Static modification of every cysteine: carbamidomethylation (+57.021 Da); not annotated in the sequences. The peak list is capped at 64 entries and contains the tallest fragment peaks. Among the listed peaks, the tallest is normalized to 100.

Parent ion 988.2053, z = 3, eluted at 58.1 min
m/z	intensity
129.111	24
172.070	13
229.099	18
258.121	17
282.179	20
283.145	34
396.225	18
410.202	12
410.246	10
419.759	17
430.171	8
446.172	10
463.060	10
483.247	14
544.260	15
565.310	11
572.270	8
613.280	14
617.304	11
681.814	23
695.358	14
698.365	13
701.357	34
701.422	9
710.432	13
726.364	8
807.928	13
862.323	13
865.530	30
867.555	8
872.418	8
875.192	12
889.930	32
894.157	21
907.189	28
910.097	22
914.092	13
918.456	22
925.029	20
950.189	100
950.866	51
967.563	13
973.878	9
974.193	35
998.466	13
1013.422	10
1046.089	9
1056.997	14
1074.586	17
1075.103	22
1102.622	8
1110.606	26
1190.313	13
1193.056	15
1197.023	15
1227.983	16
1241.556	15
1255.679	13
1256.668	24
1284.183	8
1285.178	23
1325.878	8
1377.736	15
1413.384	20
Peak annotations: 283.145 (b3) | 396.225 (b4) | 419.759 (y7(2+)) | 726.364 (b8-H2O) | 872.418 (b10) | 894.157 (y25(3+)) | 925.029 (y16(2+)) | 950.189 (y27(3+)) | 967.563 (y8) | 1046.089 (y18(2+)) | 1074.586 (y19(2+)) | 1255.679 (y23(2+)) | 1284.183 (y24(2+))
Likeliest peptide: [Carbamyl]-APALGGSFAGLEPMGLLWALEPEKPLVR 0.35

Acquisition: Species: Homo sapiens. Recorded for this sample: strain: HepaRG; material: differentiated HepaRG cells. Digestion of the proteins employed trypsin. Instrument of acquisition: 6550 iFunnel Q-TOF LC/MS.